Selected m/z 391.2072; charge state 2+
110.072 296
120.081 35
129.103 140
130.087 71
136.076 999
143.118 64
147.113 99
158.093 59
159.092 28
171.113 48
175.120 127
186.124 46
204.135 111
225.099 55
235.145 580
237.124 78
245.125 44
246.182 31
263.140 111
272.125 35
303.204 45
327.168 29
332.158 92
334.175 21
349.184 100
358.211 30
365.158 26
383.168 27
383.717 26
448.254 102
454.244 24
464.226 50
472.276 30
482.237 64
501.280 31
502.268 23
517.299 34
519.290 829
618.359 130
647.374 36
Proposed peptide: TYAEAVK
Confidence: 95%
Molecular formula: C35H56N8O12; Monoisotopic mass: 780.4018 Da; Mass error: -2.5 ppm; Share of listed intensity explained: 31%; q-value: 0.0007
Labelled peaks:
136.076: immonium Y
129.103: y1-H2O
147.113: y1
237.124: a2
130.087: y1-NH3
272.125: internal AEA
517.299: y5
246.182: y2
Probable second peptide in the scan: YVAVSSR (2+, m/z 391.21): y1 175.120, b2 263.140, b3 334.175, y3 349.184, y4 448.254, y5 519.290, y6 618.359

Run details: Protein cleavage by trypsin. How were the ions fragmented? By HCD.